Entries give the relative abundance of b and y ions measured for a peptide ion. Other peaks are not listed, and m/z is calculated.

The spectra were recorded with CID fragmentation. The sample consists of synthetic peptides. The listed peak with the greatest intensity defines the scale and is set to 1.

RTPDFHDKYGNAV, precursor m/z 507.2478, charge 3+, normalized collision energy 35
189.123 : 0.014 "y(2)+",
258.156 : 0.006 "b(2)+",
303.166 : 0.003 "y(3)+",
309.156 : 0.002 "b(5)++",
326.177 : 0.001 "y(6)++",
355.209 : 0.005 "b(3)+",
360.188 : 0.003 "y(4)+",
377.685 : 0.056 "b(6)++",
383.690 : 0.002 "y(7)++",
435.199 : 0.070 "b(7)++",
452.220 : 0.144 "y(8)++",
470.236 : 1.000 "b(4)+",
499.246 : 0.017 "b(8)++",
523.251 : 0.010 "y(5)+",
525.754 : 0.829 "y(9)++",
580.778 : 0.016 "b(9)++",
583.267 : 0.018 "y(10)++",
609.289 : 0.028 "b(10)++",
617.304 : 0.108 "b(5)+",
631.794 : 0.018 "y(11)++",
651.346 : 0.032 "y(6)+",
666.310 : 0.059 "b(11)++",
682.318 : 0.006 "y(12)++",
701.829 : 0.226 "b(12)++",
754.363 : 0.010 "b(6)+",
766.373 : 0.204 "y(7)+",
869.390 : 0.011 "b(7)+",
903.432 : 0.006 "y(8)+",
997.485 : 0.001 "b(8)+",
1050.500 : 0.001 "y(9)+",
1160.548 : 0.001 "b(9)+",
1165.527 : 0.001 "y(10)+",
1217.570 : 0.001 "b(10)+",
1262.580 : 0.001 "y(11)+"

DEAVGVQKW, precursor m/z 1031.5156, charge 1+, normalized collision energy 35
316.114 : 0.095 "b(3)+",
333.192 : 0.078 "y(2)+",
415.182 : 0.082 "b(4)+",
461.251 : 0.213 "y(3)+",
472.204 : 0.134 "b(5)+",
560.319 : 0.058 "y(4)+",
571.272 : 0.371 "b(6)+",
617.341 : 0.500 "y(5)+",
699.331 : 0.276 "b(7)+",
716.409 : 0.351 "y(6)+",
787.446 : 0.510 "y(7)+",
827.426 : 1.000 "b(8)+",
916.489 : 0.601 "y(8)+"

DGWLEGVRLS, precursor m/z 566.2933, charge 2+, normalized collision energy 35
173.056 : 0.004 "b(2)+",
219.134 : 0.113 "y(2)+",
266.166 : 0.002 "y(5)++",
359.135 : 0.640 "b(3)+",
375.235 : 0.896 "y(3)+",
387.229 : 0.010 "y(7)++",
457.230 : 0.537 "b(8)++",
472.219 : 0.400 "b(4)+",
474.303 : 0.147 "y(4)+",
480.269 : 0.142 "y(8)++",
508.780 : 0.054 "y(9)++",
513.772 : 0.471 "b(9)++",
531.325 : 1.000 "y(5)+",
601.262 : 0.466 "b(5)+",
658.283 : 0.084 "b(6)+",
660.367 : 0.957 "y(6)+",
757.352 : 0.608 "b(7)+",
773.452 : 0.836 "y(7)+",
913.453 : 0.440 "b(8)+",
959.531 : 0.009 "y(8)+",
1016.552 : 0.001 "y(9)+",
1026.537 : 0.048 "b(9)+"

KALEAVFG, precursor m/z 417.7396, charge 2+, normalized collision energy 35
200.139 : 0.002 "b(2)+",
221.637 : 0.001 "b(4)++",
223.108 : 0.528 "y(2)+",
306.689 : 0.012 "b(6)++",
313.223 : 0.022 "b(3)+",
322.176 : 0.034 "y(3)+",
380.224 : 0.555 "b(7)++",
393.213 : 0.042 "y(4)+",
442.266 : 0.058 "b(4)+",
513.303 : 0.051 "b(5)+",
522.256 : 0.023 "y(5)+",
612.372 : 1.000 "b(6)+",
635.340 : 0.005 "y(6)+",
706.377 : 0.001 "y(7)+",
759.440 : 0.071 "b(7)+"

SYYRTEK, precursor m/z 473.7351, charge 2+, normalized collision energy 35
147.113 : 0.116 "y(1)+",
251.103 : 0.144 "b(2)+",
267.156 : 0.007 "y(4)++",
276.155 : 0.025 "y(2)+",
336.161 : 0.003 "b(5)++",
348.687 : 0.160 "y(5)++",
377.203 : 0.052 "y(3)+",
414.166 : 0.026 "b(3)+",
430.219 : 0.204 "y(6)++",
533.304 : 0.138 "y(4)+",
570.267 : 0.066 "b(4)+",
671.315 : 0.084 "b(5)+",
696.367 : 1.000 "y(5)+",
800.357 : 0.634 "b(6)+",
859.431 : 0.021 "y(6)+"

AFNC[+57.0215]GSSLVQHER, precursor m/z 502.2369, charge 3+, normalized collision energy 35
175.119 : 0.004 "y(1)+",
219.113 : 0.071 "b(2)+",
221.114 : 0.003 "y(3)++",
285.143 : 0.002 "y(4)++",
304.162 : 0.010 "y(2)+",
333.156 : 0.013 "b(3)+",
334.677 : 0.005 "y(5)++",
391.219 : 0.005 "y(6)++",
434.735 : 0.010 "y(7)++",
441.220 : 0.022 "y(3)+",
493.186 : 0.049 "b(4)+",
506.762 : 0.013 "y(9)++",
550.208 : 0.001 "b(5)+",
569.279 : 0.024 "y(4)+",
586.777 : 0.183 "y(10)++",
637.240 : 0.002 "b(6)+",
643.799 : 1.000 "y(11)++",
665.796 : 0.007 "b(12)++",
668.347 : 0.013 "y(5)+",
717.333 : 0.028 "y(12)++",
724.272 : 0.008 "b(7)+",
781.432 : 0.002 "y(6)+",
837.356 : 0.006 "b(8)+",
868.464 : 0.002 "y(7)+",
936.424 : 0.001 "b(9)+",
955.496 : 0.001 "y(8)+",
1012.517 : 0.002 "y(9)+"